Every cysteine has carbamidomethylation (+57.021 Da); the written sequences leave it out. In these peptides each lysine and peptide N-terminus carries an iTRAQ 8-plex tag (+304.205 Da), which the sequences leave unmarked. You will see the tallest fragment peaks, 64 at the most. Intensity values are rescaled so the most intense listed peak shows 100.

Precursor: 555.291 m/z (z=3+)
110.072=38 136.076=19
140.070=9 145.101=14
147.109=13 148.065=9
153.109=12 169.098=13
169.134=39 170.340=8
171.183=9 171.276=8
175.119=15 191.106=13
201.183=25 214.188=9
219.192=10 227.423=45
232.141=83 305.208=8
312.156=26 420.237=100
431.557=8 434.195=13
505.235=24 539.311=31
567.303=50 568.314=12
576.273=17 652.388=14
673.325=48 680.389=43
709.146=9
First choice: DFLPVDPAASN(+0.98)GR (firm, 98%)
Calculated mass: 1662.8520 Da | Share of listed intensity explained: 60% | Backbone bonds with an ion: 9 of 12 | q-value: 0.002 | Neutral mass: 1662.851 Da | Residues whose order the peaks leave open: P4-D6, S10-N11
Explained peaks:
110.072=38(?) 136.076=19(?)
140.070=9(?) 145.101=14(?)
147.109=13(?) 148.065=9(?)
153.109=12(?) 169.098=13(int PA)
169.134=39(?) 170.340=8(?)
171.183=9(?) 171.276=8(?)
175.119=15(y1) 191.106=13(?)
201.183=25(?) 214.188=9(?)
219.192=10(?) 227.423=45(?)
232.141=83(y2) 305.208=8(?)
312.156=26(int PVD) 420.237=100(b1)
431.557=8(?) 434.195=13(y4)
505.235=24(y5) 539.311=31(a2)
567.303=50(b2) 568.314=12(?)
576.273=17(y6) 652.388=14(a3)
673.325=48(y7) 680.389=43(b3)
709.146=9(?)

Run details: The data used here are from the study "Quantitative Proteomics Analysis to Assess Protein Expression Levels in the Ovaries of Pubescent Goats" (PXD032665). Biological source: Capra hircus. Conditions of this sample: strain: Anhui white goat; material: ovary; itraq mix: prepubertal and pubertal ovaries. The digesting enzyme was trypsin. The experiment used Q Exactive HF as its mass spectrometer.